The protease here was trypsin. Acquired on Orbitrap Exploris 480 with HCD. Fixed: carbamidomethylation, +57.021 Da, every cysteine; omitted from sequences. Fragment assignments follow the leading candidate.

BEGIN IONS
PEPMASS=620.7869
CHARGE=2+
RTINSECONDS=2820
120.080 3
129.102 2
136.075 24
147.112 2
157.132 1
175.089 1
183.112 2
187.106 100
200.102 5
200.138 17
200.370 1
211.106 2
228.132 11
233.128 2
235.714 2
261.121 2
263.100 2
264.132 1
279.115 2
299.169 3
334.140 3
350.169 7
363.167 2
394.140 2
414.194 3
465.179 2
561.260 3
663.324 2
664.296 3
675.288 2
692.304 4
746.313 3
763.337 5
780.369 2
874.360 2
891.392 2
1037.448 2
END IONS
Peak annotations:
187.11: y2 +PA
350.17: y3 +Y
228.13: b2 +NL
299.17: b3 +A
414.19: b4 +D
561.26: b5 +F
692.30: b6 +M
763.34: b7 +A
891.39: b8 +Q
211.11: b2-NH3
746.31: b7-NH3
874.36: b8-NH3
200.14: a2
200.10: int. AQ
233.13: int. YP-CO
261.12: int. YP
263.10: int. DF
279.12: int. FM
334.14: int. ADF
394.14: int. DFM
465.18: int. ADFM
120.08: imm. F
136.08: imm. Y
Peptide call: NLADFMAQYPA (99%)
Formula: C56H81N13O17S
Explained intensity: 90%
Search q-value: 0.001
Specificity: one end was not made by the enzyme